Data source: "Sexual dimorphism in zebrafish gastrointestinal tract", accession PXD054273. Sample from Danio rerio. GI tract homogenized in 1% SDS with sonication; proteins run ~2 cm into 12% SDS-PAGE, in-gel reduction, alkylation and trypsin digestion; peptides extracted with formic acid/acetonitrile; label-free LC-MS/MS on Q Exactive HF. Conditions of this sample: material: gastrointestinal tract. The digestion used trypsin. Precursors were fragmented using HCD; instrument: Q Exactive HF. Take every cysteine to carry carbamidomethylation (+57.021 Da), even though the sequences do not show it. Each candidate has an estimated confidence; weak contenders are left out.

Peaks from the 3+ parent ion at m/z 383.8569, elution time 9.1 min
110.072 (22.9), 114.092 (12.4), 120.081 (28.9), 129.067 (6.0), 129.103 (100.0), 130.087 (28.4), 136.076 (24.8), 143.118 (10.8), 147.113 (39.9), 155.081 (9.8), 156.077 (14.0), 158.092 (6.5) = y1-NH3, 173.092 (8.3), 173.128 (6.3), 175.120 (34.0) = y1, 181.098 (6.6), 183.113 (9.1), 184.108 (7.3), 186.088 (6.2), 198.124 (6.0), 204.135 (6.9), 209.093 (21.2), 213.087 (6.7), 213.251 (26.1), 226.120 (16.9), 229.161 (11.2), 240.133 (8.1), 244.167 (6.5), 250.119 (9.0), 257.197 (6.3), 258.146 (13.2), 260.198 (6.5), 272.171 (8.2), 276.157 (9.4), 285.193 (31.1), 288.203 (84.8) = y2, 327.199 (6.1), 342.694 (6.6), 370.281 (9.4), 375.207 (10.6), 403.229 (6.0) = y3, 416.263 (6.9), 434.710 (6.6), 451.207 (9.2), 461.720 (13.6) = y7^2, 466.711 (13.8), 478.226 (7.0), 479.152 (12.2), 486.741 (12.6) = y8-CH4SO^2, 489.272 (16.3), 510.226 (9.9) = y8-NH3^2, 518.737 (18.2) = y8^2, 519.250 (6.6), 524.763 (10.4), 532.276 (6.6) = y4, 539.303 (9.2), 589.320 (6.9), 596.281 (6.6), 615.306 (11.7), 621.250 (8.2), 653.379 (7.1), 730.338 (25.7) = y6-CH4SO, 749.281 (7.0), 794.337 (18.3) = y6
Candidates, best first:
1. LNKDM[+15.9949]EDLR [99%]
Modifications: oxidation on M5
Theoretical neutral mass: 1148.5496 Da
Intensity explained: 25%
Bonds covered: 7 of 8
Protein's organism: Danio rerio
Order not shown by the fragments: D4-M5